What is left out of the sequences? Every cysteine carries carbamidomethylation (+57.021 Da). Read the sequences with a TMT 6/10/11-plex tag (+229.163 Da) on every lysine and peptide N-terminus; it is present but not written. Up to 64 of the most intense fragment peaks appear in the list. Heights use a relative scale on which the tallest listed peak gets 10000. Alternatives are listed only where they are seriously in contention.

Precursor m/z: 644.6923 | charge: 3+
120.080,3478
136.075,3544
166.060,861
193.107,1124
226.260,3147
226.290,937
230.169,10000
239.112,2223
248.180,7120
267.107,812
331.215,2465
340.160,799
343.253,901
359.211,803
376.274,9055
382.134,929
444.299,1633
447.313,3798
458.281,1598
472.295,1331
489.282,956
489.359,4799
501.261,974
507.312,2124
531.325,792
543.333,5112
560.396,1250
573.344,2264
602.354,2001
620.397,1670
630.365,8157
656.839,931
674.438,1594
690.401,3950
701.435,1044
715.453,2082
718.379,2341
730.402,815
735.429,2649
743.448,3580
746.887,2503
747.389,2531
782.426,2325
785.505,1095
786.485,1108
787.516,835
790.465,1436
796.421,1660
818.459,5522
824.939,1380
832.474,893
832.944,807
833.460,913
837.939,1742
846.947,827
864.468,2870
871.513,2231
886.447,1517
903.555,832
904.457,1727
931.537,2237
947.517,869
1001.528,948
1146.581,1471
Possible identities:
1) EIAFQLHEDLMK 99%
Calculated mass: 1931.0592 Da
Species: Homo sapiens
Neutral mass: 1931.055 Da
Peak annotations:
ion	m/z
F immonium	120.08
tag ion	230.17
a1	331.22
b1	359.21
y1	376.27
int HED	382.13
a2	444.30
b2	472.30
y6 2+	501.26
y2	507.31
b3	543.33
y3	620.40
b9 2+	656.84
b4	690.40
y4	735.43
a5	790.47
b5	818.46
y5	864.47
b6	931.54
y6	1001.53

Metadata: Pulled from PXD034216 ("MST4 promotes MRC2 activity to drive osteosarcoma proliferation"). The sample material stems from Homo sapiens. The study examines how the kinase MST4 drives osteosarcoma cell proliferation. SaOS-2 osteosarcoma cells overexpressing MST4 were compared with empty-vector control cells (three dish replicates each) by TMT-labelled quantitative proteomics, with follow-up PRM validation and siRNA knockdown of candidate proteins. Recorded for this sample: strain: SaOS-2; material: osteosarcoma cells; tmt mix: MST4 overexpression and empty vector control, three replicates each. Digestion enzyme: trypsin. Run on Orbitrap Fusion, fragmented with HCD.